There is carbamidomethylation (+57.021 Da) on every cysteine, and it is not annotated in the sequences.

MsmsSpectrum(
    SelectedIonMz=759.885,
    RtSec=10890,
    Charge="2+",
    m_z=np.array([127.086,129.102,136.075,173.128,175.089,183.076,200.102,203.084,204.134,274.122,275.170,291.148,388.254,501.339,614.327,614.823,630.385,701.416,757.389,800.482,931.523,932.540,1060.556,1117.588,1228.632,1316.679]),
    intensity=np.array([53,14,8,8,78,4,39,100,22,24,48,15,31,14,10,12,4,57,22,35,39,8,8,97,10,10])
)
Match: AMAQGEMVAEIIAGK (prob. 75%); alternatively AMAQGEMVAELIAGK (prob. 25%)
The sequence fits with Ile and with Leu.
Fragment annotation under the best match:
  129.10 y1-H2O
  175.09 a2
  200.10 int. AQ
  203.08 b2
  204.13 y2
  274.12 b3
  275.17 y3
  388.25 y4
  501.34 y5
  614.33 y12-H2O++
  614.82 y12-H2O++ iso1
  630.39 y6
  701.42 y7
  800.48 y8
  931.52 y9
  1060.56 y10
  1117.59 y11
  1228.63 y12-NH3
  1316.68 y13

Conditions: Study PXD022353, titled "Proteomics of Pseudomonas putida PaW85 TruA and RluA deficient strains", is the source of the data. Taxonomy: Pseudomonas putida KT2440. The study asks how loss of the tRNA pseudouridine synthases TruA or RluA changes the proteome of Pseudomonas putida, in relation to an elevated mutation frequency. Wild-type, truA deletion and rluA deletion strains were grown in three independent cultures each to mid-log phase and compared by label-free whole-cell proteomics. Sample details: strain: PaW85 (KT2440 isogenic); material: whole cells; genotype: wild type; medium: M9 glucose + casamino acids; time: mid-log phase. Cleaved with trypsin. Acquisition instrument: LTQ Orbitrap XL.